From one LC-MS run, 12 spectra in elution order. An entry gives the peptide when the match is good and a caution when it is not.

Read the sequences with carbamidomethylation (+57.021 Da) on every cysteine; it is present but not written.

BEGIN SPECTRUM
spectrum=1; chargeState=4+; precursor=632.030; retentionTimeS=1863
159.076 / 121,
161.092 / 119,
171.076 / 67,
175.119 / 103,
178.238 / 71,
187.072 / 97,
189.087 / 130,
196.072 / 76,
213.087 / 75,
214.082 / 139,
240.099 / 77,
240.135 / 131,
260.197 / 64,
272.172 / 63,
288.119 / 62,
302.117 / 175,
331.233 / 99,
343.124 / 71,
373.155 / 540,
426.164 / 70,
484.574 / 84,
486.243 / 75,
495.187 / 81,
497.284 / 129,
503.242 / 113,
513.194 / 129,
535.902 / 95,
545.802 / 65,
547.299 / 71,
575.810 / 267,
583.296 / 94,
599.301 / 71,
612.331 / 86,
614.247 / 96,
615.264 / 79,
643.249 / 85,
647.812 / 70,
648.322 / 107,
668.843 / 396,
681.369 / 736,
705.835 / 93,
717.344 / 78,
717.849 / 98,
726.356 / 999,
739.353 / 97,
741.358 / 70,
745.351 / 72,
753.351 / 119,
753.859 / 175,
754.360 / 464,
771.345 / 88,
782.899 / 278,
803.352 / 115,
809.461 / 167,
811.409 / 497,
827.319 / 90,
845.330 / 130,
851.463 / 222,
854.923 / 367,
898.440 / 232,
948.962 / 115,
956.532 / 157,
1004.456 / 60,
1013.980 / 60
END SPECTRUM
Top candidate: STSS(+79.97)GETSSGLDADGHFKPSPQPR
Probability correct: 45%
Next best: STS(+79.97)SGETSSGLDADGHFKPSPQPR (prob. 45%)
Peaks accounted for for the leading candidate:
175.119: y1
272.172: y2
497.284: y4
681.369: y6
809.461: y7
956.532: y8
547.299: y9^2+
575.810: y10^2+
668.843: y12^2+
726.356: y13^2+
484.574: y13^3+
782.899: y14^2+
811.409: y15^2+
854.923: y16^2+
898.440: y17^2+
599.301: y17^3+
948.962: y18^2+
189.087: b2
717.344: y13-H2O^2+
717.849: y13-NH3^2+
171.076: b2-H2O
161.092: a2
159.076: internal GE-CO
187.072: internal GE
288.119: internal GET

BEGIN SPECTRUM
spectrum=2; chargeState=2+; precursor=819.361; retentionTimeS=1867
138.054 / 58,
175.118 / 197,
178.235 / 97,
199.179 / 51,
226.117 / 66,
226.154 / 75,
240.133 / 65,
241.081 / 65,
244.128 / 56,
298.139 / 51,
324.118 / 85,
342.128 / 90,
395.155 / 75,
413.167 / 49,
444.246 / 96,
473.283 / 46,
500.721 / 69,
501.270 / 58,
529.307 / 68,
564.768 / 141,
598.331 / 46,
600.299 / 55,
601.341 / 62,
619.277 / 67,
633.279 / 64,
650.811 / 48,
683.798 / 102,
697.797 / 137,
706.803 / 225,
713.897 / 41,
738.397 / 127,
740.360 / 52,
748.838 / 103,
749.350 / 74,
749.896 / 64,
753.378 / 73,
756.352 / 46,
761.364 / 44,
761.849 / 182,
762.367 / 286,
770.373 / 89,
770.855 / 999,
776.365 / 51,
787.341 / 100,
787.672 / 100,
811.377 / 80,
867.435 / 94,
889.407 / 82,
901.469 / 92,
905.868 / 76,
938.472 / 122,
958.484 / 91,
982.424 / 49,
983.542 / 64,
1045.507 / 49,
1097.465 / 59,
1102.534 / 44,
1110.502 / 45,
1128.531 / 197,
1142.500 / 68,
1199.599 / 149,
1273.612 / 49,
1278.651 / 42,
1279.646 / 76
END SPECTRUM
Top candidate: CTAS(+79.97)SLAEHQANLR
Probability correct: 50%
Next best: CT(+79.97)ASSLAEHQANLR (prob. 25%); CTASS(+79.97)LAEHQANLR (prob. 15%)
Peaks accounted for for the leading candidate:
175.118: y1
473.283: y4
601.341: y5
738.397: y6
867.435: y7
938.472: y8
1278.651: y12-H3PO4
770.373: p-H3PO4^2+

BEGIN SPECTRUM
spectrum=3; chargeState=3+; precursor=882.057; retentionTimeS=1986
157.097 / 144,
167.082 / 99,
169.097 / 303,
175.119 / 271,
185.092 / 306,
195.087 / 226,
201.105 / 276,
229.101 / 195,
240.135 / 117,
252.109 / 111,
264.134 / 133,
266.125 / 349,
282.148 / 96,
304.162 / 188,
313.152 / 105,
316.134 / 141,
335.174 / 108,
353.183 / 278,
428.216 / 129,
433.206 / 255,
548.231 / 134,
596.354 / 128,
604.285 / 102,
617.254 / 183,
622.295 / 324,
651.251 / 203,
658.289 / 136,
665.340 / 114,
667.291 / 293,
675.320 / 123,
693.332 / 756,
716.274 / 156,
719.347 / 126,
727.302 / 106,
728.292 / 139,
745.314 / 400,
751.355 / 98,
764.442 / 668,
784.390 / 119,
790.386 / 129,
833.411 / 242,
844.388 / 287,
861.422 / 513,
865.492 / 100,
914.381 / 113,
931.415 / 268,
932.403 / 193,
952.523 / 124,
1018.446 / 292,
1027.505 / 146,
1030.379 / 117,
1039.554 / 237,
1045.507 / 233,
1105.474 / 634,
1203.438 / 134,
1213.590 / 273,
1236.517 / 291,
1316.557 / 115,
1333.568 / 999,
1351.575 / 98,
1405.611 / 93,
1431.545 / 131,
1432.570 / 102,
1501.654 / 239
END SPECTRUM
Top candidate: GHAPSTAAPAPSPAPMSSSVQS(+79.97)DEER
Probability correct: 90%
Peaks accounted for:
175.119: y1
304.162: y2
433.206: y3
548.231: y4
1431.545: y12
716.274: y12^2+
195.087: b2
266.125: b3
622.295: b7
693.332: b8
790.386: b9
861.422: b10
1045.507: b12
1213.590: b14
617.254: y5-H3PO4
745.314: y6-H3PO4
931.415: y8-H3PO4
1018.446: y9-H3PO4
1105.474: y10-H3PO4
1236.517: y11-H3PO4
1333.568: y12-H3PO4
667.291: y12-H3PO4^2+
1501.654: y14-H3PO4
604.285: b7-H2O
675.320: b8-H2O
1027.505: b12-H2O
665.340: a8
157.097: internal PS-CO
167.082: internal PS-H2O
169.097: internal AP
185.092: internal PS
201.105: internal PM-CO
229.101: internal PM
240.135: internal AAP
316.134: internal PMS
353.183: internal PAPS
428.216: internal PSTAA

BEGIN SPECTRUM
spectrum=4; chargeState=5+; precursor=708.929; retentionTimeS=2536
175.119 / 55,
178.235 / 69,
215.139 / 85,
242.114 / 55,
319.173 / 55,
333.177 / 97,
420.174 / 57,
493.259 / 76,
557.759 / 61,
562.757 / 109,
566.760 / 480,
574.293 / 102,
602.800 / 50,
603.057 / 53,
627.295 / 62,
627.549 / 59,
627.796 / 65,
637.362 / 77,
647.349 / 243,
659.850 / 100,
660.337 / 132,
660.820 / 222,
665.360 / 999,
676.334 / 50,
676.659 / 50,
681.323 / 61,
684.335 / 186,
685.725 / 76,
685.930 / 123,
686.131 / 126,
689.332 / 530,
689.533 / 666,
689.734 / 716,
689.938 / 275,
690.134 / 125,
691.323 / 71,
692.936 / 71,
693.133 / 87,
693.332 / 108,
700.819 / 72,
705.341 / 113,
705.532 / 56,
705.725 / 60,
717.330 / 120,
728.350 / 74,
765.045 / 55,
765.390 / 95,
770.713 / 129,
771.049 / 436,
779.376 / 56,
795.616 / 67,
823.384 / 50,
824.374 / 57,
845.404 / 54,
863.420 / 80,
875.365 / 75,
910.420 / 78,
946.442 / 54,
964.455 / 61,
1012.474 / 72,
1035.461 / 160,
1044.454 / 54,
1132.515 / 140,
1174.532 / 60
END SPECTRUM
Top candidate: unassigned

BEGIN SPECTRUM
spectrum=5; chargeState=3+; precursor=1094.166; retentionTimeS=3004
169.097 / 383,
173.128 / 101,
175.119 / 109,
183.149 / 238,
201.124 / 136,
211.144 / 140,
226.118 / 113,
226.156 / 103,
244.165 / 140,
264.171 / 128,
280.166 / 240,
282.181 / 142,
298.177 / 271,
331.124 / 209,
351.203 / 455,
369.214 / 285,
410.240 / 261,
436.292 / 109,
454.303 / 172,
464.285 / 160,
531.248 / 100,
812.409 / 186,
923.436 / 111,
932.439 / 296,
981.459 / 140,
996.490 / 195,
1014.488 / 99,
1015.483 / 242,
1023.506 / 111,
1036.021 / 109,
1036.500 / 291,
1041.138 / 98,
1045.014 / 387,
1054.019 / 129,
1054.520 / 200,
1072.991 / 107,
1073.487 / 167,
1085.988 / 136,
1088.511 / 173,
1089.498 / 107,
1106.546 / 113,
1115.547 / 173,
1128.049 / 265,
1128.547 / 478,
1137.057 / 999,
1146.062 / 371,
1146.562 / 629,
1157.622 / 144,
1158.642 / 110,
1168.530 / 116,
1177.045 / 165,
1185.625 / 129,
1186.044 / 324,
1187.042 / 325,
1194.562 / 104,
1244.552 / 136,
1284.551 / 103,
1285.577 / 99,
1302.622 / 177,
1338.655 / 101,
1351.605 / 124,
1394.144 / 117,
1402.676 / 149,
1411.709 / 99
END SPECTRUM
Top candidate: APISLSQDPS(+79.97)PPLNGSTTSCGPDRRTPS(+79.97)PK
Probability correct: 60%
Next best: APISLSQDPS(+79.97)PPLNGSTTSCGPDRRT(+79.97)PSPK (prob. 5%); APISLSQDPSPPLNGSTTSCGPDRRT(+79.97)PS(+79.97)PK (prob. 5%); something else (prob. 30%)
Peaks accounted for for the leading candidate:
244.165: y2
1036.500: y8
169.097: b2
282.181: b3
369.214: b4
812.409: b8
226.156: y2-H2O
410.240: y4-H3PO4
1115.547: y9-H2O
1054.019: y20-H3PO4^2+
1186.044: y22-H3PO4^2+
264.171: b3-H2O
351.203: b4-H2O
464.285: b5-H2O
280.166: internal PIS-H2O
298.177: internal PIS
331.124: internal SQD
1054.520: y20-H3PO4^2+ 13C

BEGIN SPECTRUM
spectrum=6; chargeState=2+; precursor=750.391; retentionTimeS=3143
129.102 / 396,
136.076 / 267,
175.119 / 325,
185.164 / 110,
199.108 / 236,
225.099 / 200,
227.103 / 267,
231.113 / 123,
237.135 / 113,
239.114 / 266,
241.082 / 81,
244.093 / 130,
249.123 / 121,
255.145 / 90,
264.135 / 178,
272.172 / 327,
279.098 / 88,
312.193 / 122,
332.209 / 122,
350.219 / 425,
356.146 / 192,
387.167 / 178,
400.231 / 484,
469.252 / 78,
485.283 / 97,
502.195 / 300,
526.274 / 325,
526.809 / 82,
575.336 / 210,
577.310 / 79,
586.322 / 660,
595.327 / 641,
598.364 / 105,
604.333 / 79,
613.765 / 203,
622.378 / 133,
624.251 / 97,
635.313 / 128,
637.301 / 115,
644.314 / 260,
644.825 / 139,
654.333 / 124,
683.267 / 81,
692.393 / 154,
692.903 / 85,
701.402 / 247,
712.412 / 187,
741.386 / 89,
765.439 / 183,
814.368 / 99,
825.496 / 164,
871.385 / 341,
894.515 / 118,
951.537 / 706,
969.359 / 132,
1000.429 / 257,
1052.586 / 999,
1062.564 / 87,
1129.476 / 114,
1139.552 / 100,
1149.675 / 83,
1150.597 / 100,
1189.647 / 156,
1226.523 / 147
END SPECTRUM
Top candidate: LVHTGS(+79.97)LNINVPR
Probability correct: 99%
Peaks accounted for:
175.119: y1
272.172: y2
485.283: y4
598.364: y5
712.412: y6
825.496: y7
644.314: y11^2+
350.219: b3
255.145: y2-NH3
894.515: y8-H3PO4
951.537: y9-H3PO4
1052.586: y10-H3PO4
1189.647: y11-H3PO4
595.327: y11-H3PO4^2+
635.313: y11-H2O^2+
332.209: b3-H2O
577.310: b6-H3PO4
654.333: b12-H2O^2+
185.164: a2
701.402: p-H3PO4^2+
741.386: p-H2O^2+
237.135: internal VH
239.114: internal HT

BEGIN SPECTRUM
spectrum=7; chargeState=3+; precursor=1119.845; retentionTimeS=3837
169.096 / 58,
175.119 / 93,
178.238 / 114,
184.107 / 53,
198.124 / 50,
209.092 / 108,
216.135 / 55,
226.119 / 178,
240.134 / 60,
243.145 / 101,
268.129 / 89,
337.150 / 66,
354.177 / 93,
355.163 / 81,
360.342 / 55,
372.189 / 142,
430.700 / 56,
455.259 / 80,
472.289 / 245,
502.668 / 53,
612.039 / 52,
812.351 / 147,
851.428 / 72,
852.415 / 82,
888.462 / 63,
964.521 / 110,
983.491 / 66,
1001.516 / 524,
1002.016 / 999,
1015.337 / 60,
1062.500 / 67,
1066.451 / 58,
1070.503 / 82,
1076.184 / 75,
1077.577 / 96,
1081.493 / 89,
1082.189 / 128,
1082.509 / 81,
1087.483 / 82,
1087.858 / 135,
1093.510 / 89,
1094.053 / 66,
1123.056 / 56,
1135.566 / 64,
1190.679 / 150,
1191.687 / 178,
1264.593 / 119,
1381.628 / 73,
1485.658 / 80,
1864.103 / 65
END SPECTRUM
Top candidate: NKEQS(+79.97)EQETSDPERGQEDLILSYEPVTR
Probability correct: 40%
Next best: NKEQSEQETS(+79.97)DPERGQEDLILSYEPVTR (prob. 30%); NKEQSEQET(+79.97)SDPERGQEDLILSYEPVTR (prob. 20%)
Peaks accounted for for the leading candidate:
175.119: y1
472.289: y4
851.428: y7
964.521: y8
1190.679: y10
888.462: y15^2+
1001.516: y17^2+
243.145: b2
372.189: b3
455.259: y4-NH3
226.119: b2-NH3
354.177: b3-H2O
355.163: b3-NH3
1002.016: y17^2+ 13C
1191.687: y10 13C

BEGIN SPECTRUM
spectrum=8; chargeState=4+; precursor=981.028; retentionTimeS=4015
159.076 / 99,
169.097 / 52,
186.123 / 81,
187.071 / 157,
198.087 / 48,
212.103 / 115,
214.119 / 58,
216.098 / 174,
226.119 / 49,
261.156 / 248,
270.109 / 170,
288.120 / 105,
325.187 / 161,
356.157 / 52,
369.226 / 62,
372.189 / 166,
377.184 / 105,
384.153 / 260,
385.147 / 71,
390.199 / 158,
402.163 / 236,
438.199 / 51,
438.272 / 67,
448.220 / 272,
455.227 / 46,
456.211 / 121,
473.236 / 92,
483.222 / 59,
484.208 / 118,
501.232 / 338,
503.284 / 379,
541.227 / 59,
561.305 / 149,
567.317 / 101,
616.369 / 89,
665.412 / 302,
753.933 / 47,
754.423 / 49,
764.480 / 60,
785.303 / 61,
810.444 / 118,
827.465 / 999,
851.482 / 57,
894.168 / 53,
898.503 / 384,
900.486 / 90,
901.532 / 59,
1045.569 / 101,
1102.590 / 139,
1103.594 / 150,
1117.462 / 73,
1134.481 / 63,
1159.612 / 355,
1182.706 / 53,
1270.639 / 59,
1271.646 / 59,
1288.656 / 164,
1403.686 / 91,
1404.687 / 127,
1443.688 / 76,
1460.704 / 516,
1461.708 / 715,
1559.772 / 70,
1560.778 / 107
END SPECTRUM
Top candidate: (-17.03)-QPPAALIKPASSPPSQSASPVKPPS(+79.97)PGTPALHVPAKPPR
Probability correct: 20%
Next best: (-17.03)-QPPAALIKPASSPPSQSASPVKPPSPGT(+79.97)PALHVPAKPPR (prob. 15%); (-17.03)-QPPAALIKPASS(+79.97)PPSQSASPVKPPSPGTPALHVPAKPPR (prob. 15%); (-17.03)-QPPAALIKPASSPPSQSAS(+79.97)PVKPPSPGTPALHVPAKPPR (prob. 5%); something else (prob. 45%)
Peaks accounted for for the leading candidate:
369.226: y3
665.412: y6
764.480: y7
901.532: y8
1182.706: y11
377.184: b4
448.220: b5
561.305: b6
753.933: y15-H3PO4^2+
Another precursor seems to contribute: DATNVGDEGGFAPNILENK [z=2] - b2 187.071, y2 261.156, b3 288.120, y3 390.199, b4 402.163, b5 501.232, y4 503.284, y5 616.369, y7 827.465, y8 898.503, y9 1045.569, y10 1102.590, b12 1134.481, y11 1159.612, y12 1288.656, y13 1403.686, y14 1460.704, y15 1559.772

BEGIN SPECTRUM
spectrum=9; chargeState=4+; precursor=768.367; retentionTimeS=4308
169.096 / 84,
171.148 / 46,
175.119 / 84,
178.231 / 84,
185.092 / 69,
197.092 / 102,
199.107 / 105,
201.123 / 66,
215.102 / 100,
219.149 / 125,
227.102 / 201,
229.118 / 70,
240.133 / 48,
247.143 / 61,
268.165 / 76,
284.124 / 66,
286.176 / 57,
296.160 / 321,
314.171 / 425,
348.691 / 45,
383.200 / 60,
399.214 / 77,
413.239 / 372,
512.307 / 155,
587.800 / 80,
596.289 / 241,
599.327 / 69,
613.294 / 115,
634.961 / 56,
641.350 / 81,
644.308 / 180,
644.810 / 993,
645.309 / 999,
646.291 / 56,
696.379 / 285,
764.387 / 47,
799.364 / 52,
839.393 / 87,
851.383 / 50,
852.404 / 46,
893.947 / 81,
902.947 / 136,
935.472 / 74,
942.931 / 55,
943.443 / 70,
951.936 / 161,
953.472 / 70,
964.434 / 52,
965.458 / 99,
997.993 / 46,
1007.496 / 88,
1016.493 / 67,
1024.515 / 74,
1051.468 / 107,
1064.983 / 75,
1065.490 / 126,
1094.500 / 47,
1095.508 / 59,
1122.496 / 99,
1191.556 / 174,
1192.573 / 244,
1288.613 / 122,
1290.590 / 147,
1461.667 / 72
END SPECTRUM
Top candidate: (+42.01)-ATVVVEATEPEPSGSIGNPAASTS(+79.97)PSLSHR
Probability correct: 90%
Next best: (+42.01)-ATVVVEATEPEPSGSIGNPAAST(+79.97)SPSLSHR (prob. 5%)
Peaks accounted for for the leading candidate:
175.119: y1
399.214: y3
599.327: y5
696.379: y6
348.691: y6^2+
964.434: y8
1051.468: y9
1122.496: y10
1290.590: y12
1461.667: y14
951.936: y19^2+
634.961: y19^3+
1064.983: y21^2+
215.102: b2
314.171: b3
413.239: b4
512.307: b5
641.350: b6
383.200: y7-H3PO4^2+
953.472: y9-H3PO4
1024.515: y10-H3PO4
851.383: y17-NH3^2+
902.947: y19-H3PO4^2+
942.931: y19-H2O^2+
197.092: b2-H2O
296.160: b3-H2O
286.176: a3
240.133: internal PAA
1065.490: y21^2+ 13C

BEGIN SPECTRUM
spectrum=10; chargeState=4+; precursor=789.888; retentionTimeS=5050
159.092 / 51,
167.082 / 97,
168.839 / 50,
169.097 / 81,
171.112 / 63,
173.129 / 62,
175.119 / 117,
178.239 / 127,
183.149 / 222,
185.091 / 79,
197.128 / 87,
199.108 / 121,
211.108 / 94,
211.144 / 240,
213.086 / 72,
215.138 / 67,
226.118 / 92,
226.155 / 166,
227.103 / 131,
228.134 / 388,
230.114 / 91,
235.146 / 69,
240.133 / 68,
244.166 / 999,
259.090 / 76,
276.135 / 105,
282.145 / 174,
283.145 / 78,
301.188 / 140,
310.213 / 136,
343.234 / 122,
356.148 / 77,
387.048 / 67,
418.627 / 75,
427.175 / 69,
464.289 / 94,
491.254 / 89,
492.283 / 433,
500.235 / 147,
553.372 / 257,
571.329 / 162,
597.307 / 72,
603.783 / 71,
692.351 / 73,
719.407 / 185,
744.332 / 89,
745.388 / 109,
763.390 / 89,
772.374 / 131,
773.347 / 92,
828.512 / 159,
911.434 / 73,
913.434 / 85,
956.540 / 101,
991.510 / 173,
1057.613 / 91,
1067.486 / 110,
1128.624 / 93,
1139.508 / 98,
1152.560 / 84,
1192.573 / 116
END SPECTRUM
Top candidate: VQPPSPLPSSIDSNSS(+79.97)PEEATQFQPIVPK
Probability correct: 40%
Next best: VQPPSPLPSS(+79.97)IDSNSSPEEATQFQPIVPK (prob. 10%); VQPPSPLPSSIDSNS(+79.97)SPEEATQFQPIVPK (prob. 10%); VQPPSPLPSSIDS(+79.97)NSSPEEATQFQPIVPK (prob. 10%); something else (prob. 30%)
Peaks accounted for for the leading candidate:
244.166: y2
343.234: y3
553.372: y5
828.512: y7
956.540: y8
1057.613: y9
1128.624: y10
228.134: b2
719.407: b7
226.155: y2-H2O
211.108: b2-NH3
491.254: b5-H2O
282.145: internal PPS
310.213: internal PIV
356.148: internal PEE
492.283: internal PPSPL
500.235: internal PSSID

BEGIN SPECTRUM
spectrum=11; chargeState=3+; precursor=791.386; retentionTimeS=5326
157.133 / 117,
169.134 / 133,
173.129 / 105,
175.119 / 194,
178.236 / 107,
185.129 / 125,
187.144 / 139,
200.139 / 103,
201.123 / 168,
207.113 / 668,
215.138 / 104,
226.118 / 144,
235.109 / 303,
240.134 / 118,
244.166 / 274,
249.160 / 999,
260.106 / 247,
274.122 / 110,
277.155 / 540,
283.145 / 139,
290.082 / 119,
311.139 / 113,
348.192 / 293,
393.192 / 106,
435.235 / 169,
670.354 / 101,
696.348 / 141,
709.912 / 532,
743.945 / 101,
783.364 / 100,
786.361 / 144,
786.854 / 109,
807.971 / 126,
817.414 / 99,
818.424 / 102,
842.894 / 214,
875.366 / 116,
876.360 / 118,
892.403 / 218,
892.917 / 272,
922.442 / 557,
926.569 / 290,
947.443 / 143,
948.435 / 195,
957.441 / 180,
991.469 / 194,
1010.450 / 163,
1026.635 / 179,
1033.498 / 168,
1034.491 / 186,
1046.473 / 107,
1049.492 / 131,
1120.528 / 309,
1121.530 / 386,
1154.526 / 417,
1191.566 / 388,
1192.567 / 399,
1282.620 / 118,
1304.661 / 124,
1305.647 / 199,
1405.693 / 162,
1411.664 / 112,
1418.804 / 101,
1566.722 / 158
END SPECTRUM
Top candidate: no confident match
Part of the spectrum fits: YLALESMCTLASSEFSHEAVK [z=3] - b2 277.155, b3 348.192, y6 670.354, y9 1033.498, y10 1120.528, y11 1191.566, y13 1405.693

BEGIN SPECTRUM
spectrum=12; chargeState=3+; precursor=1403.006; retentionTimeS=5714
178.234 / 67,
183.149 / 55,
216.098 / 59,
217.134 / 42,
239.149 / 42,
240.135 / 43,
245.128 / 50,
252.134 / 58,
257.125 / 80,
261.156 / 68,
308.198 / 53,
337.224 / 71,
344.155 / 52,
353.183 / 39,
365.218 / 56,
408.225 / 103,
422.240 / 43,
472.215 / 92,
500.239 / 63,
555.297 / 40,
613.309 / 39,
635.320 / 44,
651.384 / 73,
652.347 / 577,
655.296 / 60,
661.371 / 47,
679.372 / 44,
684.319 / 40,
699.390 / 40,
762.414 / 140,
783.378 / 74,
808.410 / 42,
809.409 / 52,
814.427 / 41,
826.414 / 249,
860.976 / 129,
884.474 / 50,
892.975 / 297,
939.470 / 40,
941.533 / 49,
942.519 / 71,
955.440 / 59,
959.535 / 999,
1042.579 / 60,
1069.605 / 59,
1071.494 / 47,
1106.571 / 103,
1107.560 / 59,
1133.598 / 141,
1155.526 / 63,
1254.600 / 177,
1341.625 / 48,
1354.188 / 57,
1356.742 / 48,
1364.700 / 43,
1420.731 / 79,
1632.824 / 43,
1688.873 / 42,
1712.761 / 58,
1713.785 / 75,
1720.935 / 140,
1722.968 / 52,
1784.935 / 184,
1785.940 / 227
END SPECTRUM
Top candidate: SQQQKPEEEAVSSSQS(+79.97)PTATEIPGPLGSGLM(+15.99)PPLPFFNK
Probability correct: 60%
Next best: SQQQKPEEEAVSSS(+79.97)QSPTATEIPGPLGSGLM(+15.99)PPLPFFNK (prob. 10%); SQQQKPEEEAVSS(+79.97)SQSPTATEIPGPLGSGLM(+15.99)PPLPFFNK (prob. 10%); something else (prob. 20%)
Peaks accounted for for the leading candidate:
261.156: y2
408.225: y3
555.297: y4
652.347: y5
959.535: y8
1106.571: y9
1420.731: y13
1784.935: y17
892.975: y17^2+
216.098: b2
344.155: b3
472.215: b4
826.414: b7
955.440: b8
1155.526: b10
1254.600: b11
1341.625: b12
635.320: y5-NH3
942.519: y8-NH3
1042.579: y9-CH4SO
1720.935: y17-CH4SO
860.976: y17-CH4SO^2+
1712.761: b16-H3PO4
217.134: internal PF-CO
245.128: internal PF
252.134: internal PGP
257.125: internal QQ
308.198: internal PPL
365.218: internal IPGP
422.240: internal PGPLG
500.239: internal PTATE
655.296: internal PEEEAV
699.390: internal PPLPFF
1785.940: y17 13C

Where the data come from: Source organism: Mus musculus. The proteins underwent trypsin digestion. Setup: Orbitrap Fusion Lumos, HCD.